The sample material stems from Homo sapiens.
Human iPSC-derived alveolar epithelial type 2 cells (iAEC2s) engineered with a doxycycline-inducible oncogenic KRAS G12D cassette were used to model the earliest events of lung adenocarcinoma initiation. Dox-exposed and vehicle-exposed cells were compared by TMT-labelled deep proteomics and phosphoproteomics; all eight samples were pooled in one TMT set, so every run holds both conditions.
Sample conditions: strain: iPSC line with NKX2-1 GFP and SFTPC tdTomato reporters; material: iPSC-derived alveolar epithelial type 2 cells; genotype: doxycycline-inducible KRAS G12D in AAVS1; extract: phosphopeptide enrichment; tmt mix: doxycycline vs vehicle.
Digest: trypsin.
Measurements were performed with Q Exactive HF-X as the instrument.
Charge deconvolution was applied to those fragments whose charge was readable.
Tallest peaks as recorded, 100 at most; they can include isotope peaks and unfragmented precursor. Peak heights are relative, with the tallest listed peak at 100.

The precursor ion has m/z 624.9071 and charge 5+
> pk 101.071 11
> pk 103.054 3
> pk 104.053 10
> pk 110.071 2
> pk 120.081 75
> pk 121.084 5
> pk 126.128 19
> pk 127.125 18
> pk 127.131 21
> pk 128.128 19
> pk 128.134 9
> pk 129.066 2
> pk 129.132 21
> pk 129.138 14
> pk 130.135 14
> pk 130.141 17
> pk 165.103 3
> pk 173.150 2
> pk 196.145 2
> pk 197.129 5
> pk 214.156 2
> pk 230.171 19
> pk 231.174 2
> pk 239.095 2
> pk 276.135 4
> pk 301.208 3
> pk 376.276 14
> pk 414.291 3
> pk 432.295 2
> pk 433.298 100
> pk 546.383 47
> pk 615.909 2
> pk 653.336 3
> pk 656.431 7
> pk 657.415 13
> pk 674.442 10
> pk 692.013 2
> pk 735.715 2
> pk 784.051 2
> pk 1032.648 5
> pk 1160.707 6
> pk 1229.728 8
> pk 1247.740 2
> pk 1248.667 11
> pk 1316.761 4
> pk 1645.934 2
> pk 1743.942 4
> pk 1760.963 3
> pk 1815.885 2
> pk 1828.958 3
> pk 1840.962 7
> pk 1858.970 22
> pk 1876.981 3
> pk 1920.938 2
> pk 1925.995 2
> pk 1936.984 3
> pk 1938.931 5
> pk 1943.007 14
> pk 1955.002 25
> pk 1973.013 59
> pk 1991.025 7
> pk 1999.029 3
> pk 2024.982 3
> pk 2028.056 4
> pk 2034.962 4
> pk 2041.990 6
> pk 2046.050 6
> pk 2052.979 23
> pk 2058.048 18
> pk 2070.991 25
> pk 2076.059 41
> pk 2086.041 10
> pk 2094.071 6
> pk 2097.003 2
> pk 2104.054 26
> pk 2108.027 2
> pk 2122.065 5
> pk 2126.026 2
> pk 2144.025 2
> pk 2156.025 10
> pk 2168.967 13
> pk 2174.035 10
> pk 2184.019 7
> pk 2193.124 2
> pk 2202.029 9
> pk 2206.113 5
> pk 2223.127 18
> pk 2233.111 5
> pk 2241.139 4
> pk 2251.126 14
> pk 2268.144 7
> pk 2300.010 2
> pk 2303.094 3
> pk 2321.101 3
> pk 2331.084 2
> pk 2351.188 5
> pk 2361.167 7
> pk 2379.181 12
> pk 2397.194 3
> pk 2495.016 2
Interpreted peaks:
y2 433.298
F immonium 120.081
y3 546.383
b15-H3PO4 2070.991
reporter ion 127.131
reporter ion 129.132
whole tag 230.171
reporter ion 128.128
reporter ion 126.128
reporter ion 127.125
reporter ion 130.141
y1 376.276
reporter ion 129.138
reporter ion 130.135
b15 2168.967
y4-NH3 657.415
Q immonium 101.071
y4 674.442
M immonium 104.053
reporter ion 128.134
b16-H3PO4 2202.029
b8-H2O 1229.728
y4-H2O 656.431
b7 1160.707
b6 1032.648
F immonium 13C 121.084
b9-H3PO4 1316.761
b1 301.208
b2 414.291
b16 2300.010
b8 1247.740
whole tag 13C 231.174
Best candidate: (tmt)-ALSSSK(tmt)QSS(ph)S(ph)SRDDNMFQIGK(tmt)
Probability: 35%
Not ruled out: (tmt)-ALSSSK(tmt)QSS(ph)SS(ph)RDDNMFQIGK(tmt), 25%; (tmt)-ALSSSK(tmt)QSSS(ph)S(ph)RDDNMFQIGK(tmt), 25%; (tmt)-ALSSSK(tmt)QS(ph)SS(ph)SRDDNMFQIGK(tmt), 5%
Same sequence; the site is what is uncertain.
Protein match: Activated RNA polymerase II transcriptional coactivator p15 (SUB1, P53999) | Position in protein: 48-68 | Organism: Homo sapiens | Neutral mass: 3119.499 Da